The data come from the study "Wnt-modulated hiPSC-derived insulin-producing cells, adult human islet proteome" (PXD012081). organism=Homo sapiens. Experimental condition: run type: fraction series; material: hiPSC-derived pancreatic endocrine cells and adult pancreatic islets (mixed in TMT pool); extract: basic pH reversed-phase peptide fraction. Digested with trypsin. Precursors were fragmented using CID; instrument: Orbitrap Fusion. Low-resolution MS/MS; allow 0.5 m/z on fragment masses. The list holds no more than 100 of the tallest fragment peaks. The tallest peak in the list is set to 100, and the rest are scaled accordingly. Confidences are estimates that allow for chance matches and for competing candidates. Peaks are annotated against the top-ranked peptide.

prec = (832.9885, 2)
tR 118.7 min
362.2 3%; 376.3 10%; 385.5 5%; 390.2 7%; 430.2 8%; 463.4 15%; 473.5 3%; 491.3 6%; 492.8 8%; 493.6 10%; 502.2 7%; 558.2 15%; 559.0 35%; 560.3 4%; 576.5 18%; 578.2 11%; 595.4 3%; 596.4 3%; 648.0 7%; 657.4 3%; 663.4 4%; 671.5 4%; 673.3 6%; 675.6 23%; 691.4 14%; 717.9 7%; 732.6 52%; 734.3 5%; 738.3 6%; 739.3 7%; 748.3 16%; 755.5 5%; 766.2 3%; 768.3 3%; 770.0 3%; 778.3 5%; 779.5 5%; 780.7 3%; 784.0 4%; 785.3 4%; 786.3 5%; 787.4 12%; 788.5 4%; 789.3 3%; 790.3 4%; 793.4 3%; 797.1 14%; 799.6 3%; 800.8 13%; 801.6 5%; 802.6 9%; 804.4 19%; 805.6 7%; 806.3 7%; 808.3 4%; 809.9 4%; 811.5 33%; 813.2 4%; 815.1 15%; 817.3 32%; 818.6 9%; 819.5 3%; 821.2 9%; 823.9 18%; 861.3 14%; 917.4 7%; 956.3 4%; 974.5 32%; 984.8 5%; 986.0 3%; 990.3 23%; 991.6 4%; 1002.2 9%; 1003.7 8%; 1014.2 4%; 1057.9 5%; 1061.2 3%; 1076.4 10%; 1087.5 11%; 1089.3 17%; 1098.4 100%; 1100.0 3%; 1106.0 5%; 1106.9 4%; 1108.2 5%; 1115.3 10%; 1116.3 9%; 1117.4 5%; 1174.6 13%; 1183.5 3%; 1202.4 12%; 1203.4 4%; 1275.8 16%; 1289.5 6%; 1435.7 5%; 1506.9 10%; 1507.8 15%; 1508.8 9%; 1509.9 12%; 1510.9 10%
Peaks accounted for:
376.3,y1
463.4,y2
804.4,y5
917.4,y6
974.5,y7
1087.5,y8
1174.6,y9
1275.8,y10
390.2,b1
491.3,b2
578.2,b3
691.4,b4
748.3,b5
861.3,b6
990.3,b7
1089.3,b8
1202.4,b9
1289.5,b10
558.2,y3-H2O
657.4,y4-H2O
786.3,y5-H2O
787.4,y5-NH3
673.3,b4-H2O
362.2,a1
663.4,a4
823.9,p-H2O²⁺
788.5,y5-NH3 isotope
1203.4,b9 isotope
Proposed peptides:
* [+229.1629]-C[+57.0215]TSLGIEVLSK[+229.1629] 0.99
Calculated monoisotopic mass: 1663.9584 Da | Mass error: +2.4 ppm | Matched intensity: 32% | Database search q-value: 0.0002 | Protein match: Glutathione hydrolase 7 (GGT7, Q9UJ14) | Taxon: Homo sapiens | Order not shown by the fragments: none